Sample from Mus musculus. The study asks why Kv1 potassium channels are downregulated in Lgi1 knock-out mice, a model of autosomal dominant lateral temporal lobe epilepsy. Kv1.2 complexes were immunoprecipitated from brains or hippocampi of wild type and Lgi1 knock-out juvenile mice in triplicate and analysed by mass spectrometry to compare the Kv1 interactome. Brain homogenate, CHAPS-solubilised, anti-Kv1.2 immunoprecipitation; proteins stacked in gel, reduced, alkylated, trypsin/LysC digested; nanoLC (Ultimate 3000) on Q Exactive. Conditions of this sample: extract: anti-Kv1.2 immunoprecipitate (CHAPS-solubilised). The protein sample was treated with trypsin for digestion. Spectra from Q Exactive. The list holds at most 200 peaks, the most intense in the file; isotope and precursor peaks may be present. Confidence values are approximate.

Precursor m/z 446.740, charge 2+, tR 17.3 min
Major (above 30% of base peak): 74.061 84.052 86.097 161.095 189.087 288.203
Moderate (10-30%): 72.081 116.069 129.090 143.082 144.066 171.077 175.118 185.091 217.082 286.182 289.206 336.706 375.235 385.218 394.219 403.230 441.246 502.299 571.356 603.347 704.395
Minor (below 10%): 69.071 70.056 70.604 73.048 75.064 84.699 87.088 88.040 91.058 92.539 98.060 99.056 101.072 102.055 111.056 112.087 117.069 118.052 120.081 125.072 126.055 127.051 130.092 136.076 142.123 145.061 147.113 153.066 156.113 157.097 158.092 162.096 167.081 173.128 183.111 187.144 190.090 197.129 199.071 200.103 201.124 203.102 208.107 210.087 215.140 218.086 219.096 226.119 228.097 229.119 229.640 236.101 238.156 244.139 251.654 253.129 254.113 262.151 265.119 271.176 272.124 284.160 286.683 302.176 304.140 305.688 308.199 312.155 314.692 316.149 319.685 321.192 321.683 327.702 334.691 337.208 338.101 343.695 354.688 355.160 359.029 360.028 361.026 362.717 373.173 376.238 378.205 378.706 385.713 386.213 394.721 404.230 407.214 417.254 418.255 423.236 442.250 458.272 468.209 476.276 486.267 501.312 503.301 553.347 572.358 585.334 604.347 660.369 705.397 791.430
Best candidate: TSLSESIR (0.99)
Modified residues: none
Formula: C36H65N11O15
Matched intensity: 47%
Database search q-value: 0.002
Source protein: Patched domain-containing protein 3 (Ptchd3, Q0EEE2)
Position in protein: 425-432
Stretches of unproven order: L3-E5
Explained peaks: 288.203 is y2, 74.061 is a1, 189.087 is b2, 86.097 is Imm-L/I, 161.095 is a2, 175.118 is y1, 171.077 is b2-18, 217.082 is internal SE, 704.395 is y6, 289.206 is y2 13C, 375.235 is y3, 102.055 is Imm-E, 199.071 is internal SE-18, 112.087 is Imm-R-17, 201.124 is internal SL, 486.267 is y4-18, 158.092 is y1-17, 190.090 is b2 13C, 173.128 is internal SL-28, 705.397 is y6 13C, 284.160 is b3-18, 162.096 is a2 13C, 271.176 is y2-17, 791.430 is y7, 343.695 is y6-18(2+), 183.111 is internal SL-18, 376.238 is y3 13C, 75.064 is a1 13C, 218.086 is internal SE 13C